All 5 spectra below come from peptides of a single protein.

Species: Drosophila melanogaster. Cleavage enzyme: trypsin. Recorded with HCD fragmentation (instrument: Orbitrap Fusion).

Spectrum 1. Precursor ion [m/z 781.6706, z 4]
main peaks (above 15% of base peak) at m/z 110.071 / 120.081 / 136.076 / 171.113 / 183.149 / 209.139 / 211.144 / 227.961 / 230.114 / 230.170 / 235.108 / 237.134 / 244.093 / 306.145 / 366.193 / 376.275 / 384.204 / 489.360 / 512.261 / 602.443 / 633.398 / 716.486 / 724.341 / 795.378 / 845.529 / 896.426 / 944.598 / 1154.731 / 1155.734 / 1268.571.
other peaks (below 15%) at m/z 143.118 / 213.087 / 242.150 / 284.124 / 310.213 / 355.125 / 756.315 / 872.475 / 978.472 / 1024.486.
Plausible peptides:
#1 HVFQPDATQQDVYAAVAQPLVENLLK(tmt)	near certain
Explained peaks:
110.071  H immonium
120.081  F immonium
136.076  Y immonium
143.118  int(AV-CO)
171.113  int(AV)
183.149  int(PL-CO)
209.139  a2
211.144  int(PL)
213.087  int(PD)
230.114  int(TQ)
230.170  cleaved tag
235.108  int(YA)
237.134  b2
242.150  int(AAV)
244.093  int(QD)
284.124  int(PDA)
306.145  int(YAA)
310.213  int(PLV)
366.193  b3-H2O
376.275  y1
384.204  b3
489.360  y2
512.261  b4
602.443  y3
716.486  y4
724.341  b6
795.378  b7
845.529  y5
896.426  b8
944.598  y6
1024.486  b9
1154.731  y8
1155.734  y8 isotope

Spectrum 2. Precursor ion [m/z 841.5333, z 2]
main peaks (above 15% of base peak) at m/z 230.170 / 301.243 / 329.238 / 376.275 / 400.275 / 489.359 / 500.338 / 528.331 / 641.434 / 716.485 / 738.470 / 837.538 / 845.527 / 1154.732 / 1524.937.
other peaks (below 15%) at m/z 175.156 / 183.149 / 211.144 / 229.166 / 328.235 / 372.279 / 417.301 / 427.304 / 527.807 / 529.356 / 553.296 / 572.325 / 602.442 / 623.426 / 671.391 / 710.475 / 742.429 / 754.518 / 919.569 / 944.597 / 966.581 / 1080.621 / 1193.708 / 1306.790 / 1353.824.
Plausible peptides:
#1 (tmt)-VAQPLVENLLK(tmt)	near certain
Explained peaks:
183.149  int(PL-CO)
211.144  int(PL)
230.170  cleaved tag
301.243  a1
329.238  b1
372.279  a2
376.275  y1
400.275  b2
489.359  y2
500.338  a3
528.331  b3
553.296  int(PLVEN)
602.442  y3
710.475  a5
716.485  y4
738.470  b5
837.538  b6
845.527  y5
944.597  y6
966.581  b7
1080.621  b8
1154.732  y8
1193.708  b9
1306.790  b10
1353.824  y10

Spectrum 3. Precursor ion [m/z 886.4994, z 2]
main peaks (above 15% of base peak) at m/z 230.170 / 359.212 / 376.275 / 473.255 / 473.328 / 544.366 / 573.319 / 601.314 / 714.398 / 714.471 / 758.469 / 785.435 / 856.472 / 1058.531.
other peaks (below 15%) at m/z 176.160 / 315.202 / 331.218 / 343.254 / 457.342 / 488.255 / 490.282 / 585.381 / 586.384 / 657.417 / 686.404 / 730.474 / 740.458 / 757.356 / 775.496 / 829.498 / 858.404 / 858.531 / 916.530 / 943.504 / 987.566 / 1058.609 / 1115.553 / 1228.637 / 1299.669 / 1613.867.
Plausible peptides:
#1 (tmt)-ENQLAASN(deam)GLAPK(tmt)	near certain
Explained peaks:
230.170  cleaved tag
331.218  a1
359.212  b1
376.275  y1
473.255  b2
473.328  y2
544.366  y3
573.319  a3
601.314  b3
686.404  a4
714.398  b4
714.471  y5
785.435  b5
829.498  y6
856.472  b6
916.530  y7
943.504  b7
987.566  y8
1058.531  b8
1058.609  y9
1115.553  b9
1228.637  b10
1299.669  b11

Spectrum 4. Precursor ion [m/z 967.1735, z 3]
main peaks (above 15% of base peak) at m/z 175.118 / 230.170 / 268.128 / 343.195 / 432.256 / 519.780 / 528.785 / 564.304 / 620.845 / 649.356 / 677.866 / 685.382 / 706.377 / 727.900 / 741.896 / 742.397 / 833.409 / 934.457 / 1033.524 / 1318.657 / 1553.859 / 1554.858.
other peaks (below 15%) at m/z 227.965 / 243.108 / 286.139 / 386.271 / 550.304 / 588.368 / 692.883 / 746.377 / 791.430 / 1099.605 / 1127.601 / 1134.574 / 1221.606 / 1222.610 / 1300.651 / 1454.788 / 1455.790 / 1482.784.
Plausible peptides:
#1 (tmt)-RPSN(deam)GNISALGGGAVPSTVTSAQDVASR	near certain
Explained peaks:
175.118  y1
230.170  cleaved tag
243.108  int(GGGA)
268.128  int(PST-H2O)
286.139  int(PST)
343.195  b4²⁺
386.271  b1
432.256  y4
519.780  b8-H2O²⁺
528.785  b8²⁺
564.304  b9²⁺
620.845  b10²⁺
649.356  b11²⁺
677.866  b12²⁺
685.382  b4
706.377  b13²⁺
741.896  b14²⁺
742.397  b5
746.377  y7
791.430  b15²⁺
833.409  y8
934.457  y9
1033.524  y10
1099.605  a9
1127.601  b9
1134.574  y11
1221.606  y12
1222.610  y12 isotope
1300.651  y13-H2O
1318.657  y13
1454.788  a14
1455.790  a14 isotope
1482.784  b14

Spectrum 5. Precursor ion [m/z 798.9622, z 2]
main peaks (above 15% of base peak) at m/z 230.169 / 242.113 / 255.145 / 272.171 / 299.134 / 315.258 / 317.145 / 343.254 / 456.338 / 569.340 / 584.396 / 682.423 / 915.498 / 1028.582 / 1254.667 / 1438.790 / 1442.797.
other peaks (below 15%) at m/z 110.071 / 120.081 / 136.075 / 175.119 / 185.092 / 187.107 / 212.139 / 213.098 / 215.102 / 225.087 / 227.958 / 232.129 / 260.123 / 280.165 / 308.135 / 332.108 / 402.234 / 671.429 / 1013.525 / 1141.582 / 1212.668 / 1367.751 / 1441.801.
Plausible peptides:
#1 (tmt)-ILQSEDLPSLPR	near certain
Explained peaks:
175.119  y1
185.092  int(PS)
230.169  cleaved tag
255.145  y2-NH3
272.171  y2
315.258  a1
332.108  int(SED)
343.254  b1
456.338  b2
569.340  y5
584.396  b3
671.429  b4
682.423  y6
915.498  b6
1013.525  y9
1028.582  b7
1141.582  y10
1212.668  b9
1254.667  y11

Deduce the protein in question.
Kinesin-like protein (pav, Q8SXT9).

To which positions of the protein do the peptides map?
HVFQPDATQQDVYAAVAQPLVENLLK (91-116), VAQPLVENLLK (106-116), ENQLAASNGLAPK (388-400), ILQSEDLPSLPR (682-693), RPSNGNISALGGGAVPSTVTSAQDVASR (845-872).

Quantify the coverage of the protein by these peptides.
The peptides include 79 of the 887 residues of the protein (9%).